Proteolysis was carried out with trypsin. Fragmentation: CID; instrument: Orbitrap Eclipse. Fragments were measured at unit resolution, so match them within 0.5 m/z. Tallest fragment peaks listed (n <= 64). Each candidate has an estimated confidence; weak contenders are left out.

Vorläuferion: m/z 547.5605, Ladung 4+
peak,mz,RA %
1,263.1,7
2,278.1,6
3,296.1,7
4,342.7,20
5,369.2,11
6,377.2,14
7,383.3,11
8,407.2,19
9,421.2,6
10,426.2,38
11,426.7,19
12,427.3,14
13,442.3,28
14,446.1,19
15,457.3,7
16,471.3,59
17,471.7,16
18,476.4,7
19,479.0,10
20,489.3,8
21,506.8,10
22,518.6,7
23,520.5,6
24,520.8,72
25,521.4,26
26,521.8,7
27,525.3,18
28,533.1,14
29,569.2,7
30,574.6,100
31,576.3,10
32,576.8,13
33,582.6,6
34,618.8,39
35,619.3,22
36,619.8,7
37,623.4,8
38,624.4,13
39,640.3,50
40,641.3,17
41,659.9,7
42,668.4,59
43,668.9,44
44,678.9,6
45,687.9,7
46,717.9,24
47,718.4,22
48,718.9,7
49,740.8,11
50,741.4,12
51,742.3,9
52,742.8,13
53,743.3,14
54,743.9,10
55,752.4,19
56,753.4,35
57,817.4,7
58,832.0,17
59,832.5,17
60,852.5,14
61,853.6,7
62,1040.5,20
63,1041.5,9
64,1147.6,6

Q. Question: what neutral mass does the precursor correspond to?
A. 2186.213 Da [(m/z − 1.00728) × 4].

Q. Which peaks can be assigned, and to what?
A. 369.2 y3, 426.2 y4, 525.3 y5, 263.1 y5 2+, 640.3 y6, 753.4 y7, 852.5 y8, 426.7 y8 2+, 476.4 y9 2+, 1147.6 y11, 574.6 y11 2+, 383.3 y11 3+, 687.9 y13 2+, 752.4 y14 2+, 442.3 b1, 278.1 b2 2+, 342.7 b3 2+, 407.2 b4 2+, 471.3 b5 2+, 1040.5 b6, 520.8 b6 2+, 569.2 b7 2+, 618.8 b8 2+, 668.4 b9 2+, 717.9 b10 2+, 832.0 b12 2+, 678.9 y13-H2O 2+, 743.3 y14-H2O 2+, 377.2 y7 2+ or y11-H2O 3+, 641.3 y6 iso1, 853.6 y8 iso1, 1041.5 b6 iso1

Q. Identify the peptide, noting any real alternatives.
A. [+304.2071]-HLEEQVPVVVLDVGHGR 0.99

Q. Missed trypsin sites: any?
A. No.